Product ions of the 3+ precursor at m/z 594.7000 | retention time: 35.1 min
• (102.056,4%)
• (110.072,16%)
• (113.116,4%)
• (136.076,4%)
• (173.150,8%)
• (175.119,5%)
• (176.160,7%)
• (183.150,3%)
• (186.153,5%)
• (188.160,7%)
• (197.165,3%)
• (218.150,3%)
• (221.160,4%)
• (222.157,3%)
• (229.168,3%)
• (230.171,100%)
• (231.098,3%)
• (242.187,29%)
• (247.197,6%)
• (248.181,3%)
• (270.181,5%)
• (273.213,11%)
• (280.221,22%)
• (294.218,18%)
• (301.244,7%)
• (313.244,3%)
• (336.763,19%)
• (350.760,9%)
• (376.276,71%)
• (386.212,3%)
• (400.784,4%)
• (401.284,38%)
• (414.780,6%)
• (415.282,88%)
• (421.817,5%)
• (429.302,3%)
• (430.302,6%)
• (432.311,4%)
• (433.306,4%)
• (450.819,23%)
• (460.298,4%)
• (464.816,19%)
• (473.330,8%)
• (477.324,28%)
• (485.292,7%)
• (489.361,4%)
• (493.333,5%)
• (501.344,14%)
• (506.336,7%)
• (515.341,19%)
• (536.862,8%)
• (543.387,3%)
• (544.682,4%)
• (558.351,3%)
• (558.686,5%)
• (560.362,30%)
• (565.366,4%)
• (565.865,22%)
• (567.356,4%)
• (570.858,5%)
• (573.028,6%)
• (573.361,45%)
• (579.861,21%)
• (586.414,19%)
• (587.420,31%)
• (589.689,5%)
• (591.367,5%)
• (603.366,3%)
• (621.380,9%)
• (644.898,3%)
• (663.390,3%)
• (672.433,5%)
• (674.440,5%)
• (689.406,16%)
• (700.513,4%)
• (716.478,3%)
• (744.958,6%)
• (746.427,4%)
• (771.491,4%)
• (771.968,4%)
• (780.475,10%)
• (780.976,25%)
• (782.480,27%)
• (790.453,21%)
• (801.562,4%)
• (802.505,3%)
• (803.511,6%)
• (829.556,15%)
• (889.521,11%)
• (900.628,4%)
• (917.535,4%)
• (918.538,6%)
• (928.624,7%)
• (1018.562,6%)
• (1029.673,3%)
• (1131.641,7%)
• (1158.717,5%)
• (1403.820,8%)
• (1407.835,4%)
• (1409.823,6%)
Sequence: [TMT6plex]-K[TMT6plex]LEVTEM[Oxidation]TK[TMT6plex] (confidence 90%)
Chemical formula: C70[13C]12H143N14[15N]3O23S; Matched intensity: 49%; Species: Mus musculus; Measured neutral mass: 1781.078 Da
Fragment ions: 376.276 -> y1, 477.324 -> y2, 294.218 -> b1^2, 700.513 -> b2, 350.760 -> b2^2, 829.556 -> b3, 415.282 -> b3^2, 928.624 -> b4, 464.816 -> b4^2, 1029.673 -> b5, 515.341 -> b5^2, 1158.717 -> b6, 579.861 -> b6^2, 460.298 -> y2-NH3, 560.362 -> y3-CH4SO, 689.406 -> y4-CH4SO, 790.453 -> y5-CH4SO, 889.521 -> y6-CH4SO, 1018.562 -> y7-CH4SO, 1131.641 -> y8-CH4SO, 506.336 -> b5-H2O^2, 570.858 -> b6-H2O^2, 801.562 -> a3, 900.628 -> a4, 573.361 -> prec-CH4SO^3, 102.056 -> immonium E, 230.171 -> whole tag

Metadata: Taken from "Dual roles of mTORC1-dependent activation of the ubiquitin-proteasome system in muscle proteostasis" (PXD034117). Organism: Mus musculus. Cleaved with trypsin. MS used: Q Exactive HF.